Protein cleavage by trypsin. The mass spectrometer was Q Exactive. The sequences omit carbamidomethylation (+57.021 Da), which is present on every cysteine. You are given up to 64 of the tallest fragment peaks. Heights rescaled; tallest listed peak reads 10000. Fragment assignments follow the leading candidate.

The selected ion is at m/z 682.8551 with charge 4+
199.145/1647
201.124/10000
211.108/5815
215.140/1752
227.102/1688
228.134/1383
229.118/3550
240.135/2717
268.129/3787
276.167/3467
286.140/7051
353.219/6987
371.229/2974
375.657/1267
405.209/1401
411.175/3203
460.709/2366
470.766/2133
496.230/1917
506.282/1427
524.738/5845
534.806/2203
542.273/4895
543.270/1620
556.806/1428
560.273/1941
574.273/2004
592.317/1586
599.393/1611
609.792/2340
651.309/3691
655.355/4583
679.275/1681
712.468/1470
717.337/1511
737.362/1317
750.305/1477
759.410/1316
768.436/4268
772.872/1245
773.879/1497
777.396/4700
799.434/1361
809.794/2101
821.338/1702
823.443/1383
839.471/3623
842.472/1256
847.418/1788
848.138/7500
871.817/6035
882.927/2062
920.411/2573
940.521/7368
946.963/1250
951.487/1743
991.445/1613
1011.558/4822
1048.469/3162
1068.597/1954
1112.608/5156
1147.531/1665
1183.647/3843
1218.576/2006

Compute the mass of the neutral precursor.
Subtract 1.00728 from the m/z and multiply the result by 4: 2727.391 Da.

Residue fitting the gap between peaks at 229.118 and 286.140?
The interval measures 57.022 and matches glycine (G), residue mass 57.021.

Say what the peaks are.
276.17 y(2); 405.21 y(3); 542.27 y(4); 655.36 y(5); 768.44 y(6); 839.47 y(7); 940.52 y(8); 470.77 y(8)(2+); 1011.56 y(9); 506.28 y(9)(2+); 1112.61 y(10); 556.81 y(10)(2+); 1183.65 y(11); 777.40 y(23)(3+); 229.12 b(2); 286.14 b(3); 211.11 b(2)-18; 268.13 b(3)-18; 201.12 a(2); 227.10 internal-PE; 228.13 internal-VAG

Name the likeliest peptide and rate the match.
1. EVGIPEEDAHAAVAGVATATALLHETR - 0.99

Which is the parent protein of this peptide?
DUSAM domain-containing protein (MXAN_1118, Q1DD95), residues 39 to 65.